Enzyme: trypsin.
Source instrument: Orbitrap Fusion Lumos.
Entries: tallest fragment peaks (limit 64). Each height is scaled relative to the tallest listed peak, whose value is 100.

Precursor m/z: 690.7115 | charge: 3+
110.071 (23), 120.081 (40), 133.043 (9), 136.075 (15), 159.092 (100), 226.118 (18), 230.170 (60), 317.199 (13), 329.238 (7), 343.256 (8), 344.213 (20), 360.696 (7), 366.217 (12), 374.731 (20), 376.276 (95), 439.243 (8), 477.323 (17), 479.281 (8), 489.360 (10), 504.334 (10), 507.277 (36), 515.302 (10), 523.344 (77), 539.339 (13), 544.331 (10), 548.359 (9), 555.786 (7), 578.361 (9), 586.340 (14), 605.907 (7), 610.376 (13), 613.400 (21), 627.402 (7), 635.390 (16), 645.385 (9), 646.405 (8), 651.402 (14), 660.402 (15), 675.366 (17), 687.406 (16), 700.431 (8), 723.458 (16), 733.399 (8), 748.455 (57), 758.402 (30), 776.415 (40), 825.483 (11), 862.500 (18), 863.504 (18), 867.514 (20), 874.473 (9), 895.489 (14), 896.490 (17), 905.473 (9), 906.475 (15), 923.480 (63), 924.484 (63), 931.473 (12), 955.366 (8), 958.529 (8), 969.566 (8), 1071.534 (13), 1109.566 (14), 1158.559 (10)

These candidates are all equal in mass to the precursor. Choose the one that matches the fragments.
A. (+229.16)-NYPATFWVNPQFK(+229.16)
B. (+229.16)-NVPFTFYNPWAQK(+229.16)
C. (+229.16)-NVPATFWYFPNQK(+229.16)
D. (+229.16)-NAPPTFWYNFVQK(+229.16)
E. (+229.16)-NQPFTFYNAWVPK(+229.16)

A, peptide (+229.16)-NYPATFWVNPQFK(+229.16).

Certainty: near certain
Assigned peaks: Imm-F (120.08); Imm-Y (136.08); Imm-W (159.09); internal PQ (226.12); whole tag (230.17); b1 (344.21); y4-NH3++ (366.22); y4++ (374.73); y1 (376.28); a2 (479.28); b2 (507.28); y2 (523.34); y3 (651.40); b4 (675.37); y4 (748.46); b5-H2O (758.40); b5 (776.42); y5 (862.50); y5 iso1 (863.50); a6 (895.49); b6-H2O (905.47); b6 (923.48); b6 iso1 (924.48); b7 (1109.57)